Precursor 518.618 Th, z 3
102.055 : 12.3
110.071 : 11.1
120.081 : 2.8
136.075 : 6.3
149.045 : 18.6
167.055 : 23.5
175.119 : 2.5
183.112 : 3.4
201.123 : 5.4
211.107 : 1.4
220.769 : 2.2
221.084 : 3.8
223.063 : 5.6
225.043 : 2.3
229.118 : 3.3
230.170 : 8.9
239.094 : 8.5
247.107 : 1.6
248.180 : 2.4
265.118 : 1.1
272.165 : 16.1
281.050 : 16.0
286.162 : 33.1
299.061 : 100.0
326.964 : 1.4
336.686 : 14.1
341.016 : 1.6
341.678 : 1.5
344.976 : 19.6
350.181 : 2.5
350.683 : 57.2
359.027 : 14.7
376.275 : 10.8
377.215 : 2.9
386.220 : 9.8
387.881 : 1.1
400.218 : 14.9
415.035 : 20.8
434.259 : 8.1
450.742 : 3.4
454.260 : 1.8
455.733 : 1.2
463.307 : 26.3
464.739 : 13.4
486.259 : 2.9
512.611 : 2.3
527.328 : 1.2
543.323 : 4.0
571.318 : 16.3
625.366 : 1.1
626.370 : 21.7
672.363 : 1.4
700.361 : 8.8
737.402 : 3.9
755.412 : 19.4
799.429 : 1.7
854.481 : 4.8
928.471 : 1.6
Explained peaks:
102.055,imm. E
110.071,imm. H
120.081,imm. F
136.075,imm. Y
201.123,internal EV-CO
211.107,internal EV-H2O
229.118,internal EV
230.170,cleaved tag
286.162,b_3++
341.678,b_4-H2O++
350.683,b_4++
376.275,y_1+
400.218,b_5++
434.259,b_2+
455.733,b_6-H2O++
463.307,y_2+
464.739,b_6++
512.611,parent-H2O+++
543.323,a_3+
571.318,b_3+
626.370,y_3+
672.363,a_4+
700.361,b_4+
737.402,y_4-H2O+
755.412,y_4+
799.429,b_5+
854.481,y_5+
928.471,b_6+
Rank 1: (tmt)-FGHEVEYSK(tmt)
Match confidence: almost certain, 99%
Molecular formula: C66[13C]8H110N14[15N]2O20 | Share of listed intensity explained: 50% | Bonds covered: 7 of 8 | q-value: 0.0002 | Source protein: 3-isopropylmalate dehydrogenase (leuB, A0A6P1ZGP7) | Taxon: Oceanidesulfovibrio marinus | Neutral mass: 1552.832 Da

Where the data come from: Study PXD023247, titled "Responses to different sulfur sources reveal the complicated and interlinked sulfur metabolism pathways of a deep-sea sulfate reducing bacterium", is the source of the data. The sample was obtained from Oceanidesulfovibrio marinus. Experimental condition: run type: fraction series; strain: CS1; material: cells. Digestion was done with trypsin. The fragmentation method was HCD, and the measurements were made on Q Exactive Plus.